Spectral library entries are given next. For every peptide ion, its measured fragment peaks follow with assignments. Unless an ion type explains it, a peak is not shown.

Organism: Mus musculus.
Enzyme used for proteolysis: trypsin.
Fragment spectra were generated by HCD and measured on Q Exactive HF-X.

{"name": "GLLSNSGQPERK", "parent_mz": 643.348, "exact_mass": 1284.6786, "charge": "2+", "peaks": [[101.0714,9,"imm(Q)"],[102.0552,11,"imm(E)"],[129.1024,100,"y(1)-H2O"],[130.0867,8,"y(1)-NH3"],[143.1180,16,"a(2)"],[147.1130,18,"y(1)"],[171.1128,12,"b(2)"],[284.1976,5,"b(3)"],[501.7531,11,"y(9)++"],[529.3119,20,"y(4)"],[558.2973,9,"y(10)++"],[634.8333,5,"precursor-NH3++"],[714.3866,10,"y(6)"],[801.4323,14,"y(7)"],[915.4652,10,"y(8)"],[1002.4955,18,"y(9)"]]}
Assignment confidence: 0.99

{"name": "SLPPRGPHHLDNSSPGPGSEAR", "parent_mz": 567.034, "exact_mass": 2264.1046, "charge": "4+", "peaks": [[173.1284,93,"a(2)"],[201.1224,23,"b(2)"],[246.1555,24,"y(2)"],[308.6560,75,"y(6)++"],[385.6928,54,"y(8)++"],[462.2267,19,"y(4)"],[499.2469,26,"b(14)+++"],[519.2509,61,"y(5)"],[546.8020,43,"b(10)++"],[595.8141,23,"b(11)-NH3++"],[616.3032,86,"y(6)"],[661.3437,26,"b(12)++"],[673.3254,100,"y(7)"],[695.8541,39,"b(13)-H2O++"],[704.8586,25,"b(13)++"],[739.3692,35,"b(14)-H2O++"],[748.3651,46,"b(14)++"],[748.8641,62,"b(14)++ 13C"],[770.3780,90,"y(8)"],[825.4039,21,"b(16)++"],[842.4567,22,"b(8)"]]}
Assignment confidence: 0.99